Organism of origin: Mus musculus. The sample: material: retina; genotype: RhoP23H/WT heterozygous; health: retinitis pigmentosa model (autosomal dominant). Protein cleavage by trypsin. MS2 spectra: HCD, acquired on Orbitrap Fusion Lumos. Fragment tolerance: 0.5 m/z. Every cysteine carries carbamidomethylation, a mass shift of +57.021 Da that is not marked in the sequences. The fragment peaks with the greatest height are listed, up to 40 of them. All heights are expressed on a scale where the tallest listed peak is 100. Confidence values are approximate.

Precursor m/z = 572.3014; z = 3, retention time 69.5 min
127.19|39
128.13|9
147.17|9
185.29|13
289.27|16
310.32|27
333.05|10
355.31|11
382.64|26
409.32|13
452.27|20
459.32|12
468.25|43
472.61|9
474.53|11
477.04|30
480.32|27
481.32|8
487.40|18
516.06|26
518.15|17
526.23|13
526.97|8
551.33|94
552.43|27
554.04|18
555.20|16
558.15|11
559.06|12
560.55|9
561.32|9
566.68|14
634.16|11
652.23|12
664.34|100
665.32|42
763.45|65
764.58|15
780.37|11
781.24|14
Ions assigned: y1 (147.17) | b2 (289.27) | y2 (310.32) | y6 2+ (333.05) | y7 2+ (382.64) | y3 (409.32) | b3 (452.27) | y8 2+ (468.25) | b7 2+ (477.04) | y4 (480.32) | y4 iso1 (481.32) | b8 2+ (526.23) | y5 or b4 (551.33) | parent-H2O 3+ (566.68) | b5 (652.23) | y6 (664.34) | y6 iso1 (665.32) | y7 (763.45) | y7 iso1 (764.58) | b6 (781.24)
Candidate sequences:
- CQYVTEK(+43.01)VLAAVYK 90%
Elemental formula: C77H123N19O23S; Share of listed intensity explained: 67%; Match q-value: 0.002; Precursor neutral mass: 1713.882 Da; Order not fixed by the main ion series: C1-Q2, V4-T5, L9-A10